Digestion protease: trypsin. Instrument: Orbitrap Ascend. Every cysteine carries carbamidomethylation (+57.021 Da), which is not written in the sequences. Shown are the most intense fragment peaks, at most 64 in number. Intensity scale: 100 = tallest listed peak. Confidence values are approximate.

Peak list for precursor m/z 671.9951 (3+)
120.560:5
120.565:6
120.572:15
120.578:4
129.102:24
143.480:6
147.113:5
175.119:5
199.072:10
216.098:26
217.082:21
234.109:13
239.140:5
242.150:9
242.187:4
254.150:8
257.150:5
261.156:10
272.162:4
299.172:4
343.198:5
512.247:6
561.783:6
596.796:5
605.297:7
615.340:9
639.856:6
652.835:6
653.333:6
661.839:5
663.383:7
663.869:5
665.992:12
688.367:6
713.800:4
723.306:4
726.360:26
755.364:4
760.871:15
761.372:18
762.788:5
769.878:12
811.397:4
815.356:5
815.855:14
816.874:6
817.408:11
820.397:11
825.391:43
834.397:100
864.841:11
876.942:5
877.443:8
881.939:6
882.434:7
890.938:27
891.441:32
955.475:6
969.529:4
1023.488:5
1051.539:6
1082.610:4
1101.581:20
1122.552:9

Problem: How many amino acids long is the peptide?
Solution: Length: 19 residues.

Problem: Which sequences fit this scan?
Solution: GTIANDKGEHVSIESEIQS (99%)

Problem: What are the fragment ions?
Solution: 216.098 = y(2)-H2O, 217.082 = y(2)-NH3, 234.109 = y(2), 242.150 = internal IQ, 254.150 = b(3)-H2O, 272.162 = b(3), 299.172 = internal IAN, 343.198 = b(4), 512.247 = b(10)^2, 561.783 = b(11)^2, 605.297 = b(12)^2, 652.835 = b(13)-H2O^2, 653.333 = b(13)-H2O^2 13C, 661.839 = b(13)^2, 665.992 = precursor-H2O^3, 726.360 = b(14)^2, 760.871 = b(15)-H2O^2, 761.372 = b(15)-H2O^2 13C, 769.878 = b(15)^2, 825.391 = b(16)-H2O^2, 834.397 = b(16)^2, 881.939 = b(17)-H2O^2, 882.434 = b(17)-NH3^2, 890.938 = b(17)^2, 891.441 = b(17)^2 13C, 1023.488 = b(10), 1122.552 = b(11)

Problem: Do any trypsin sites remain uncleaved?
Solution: The number of missed sites is 1: after K7.

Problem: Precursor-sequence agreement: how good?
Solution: Calc. m/z 671.9956, error -0.8 ppm.

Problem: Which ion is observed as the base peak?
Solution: At m/z 834.397 the ion is b(16)^2, which denotes the first 16 residues (GTIANDKGEHVSIESE), charge 2+.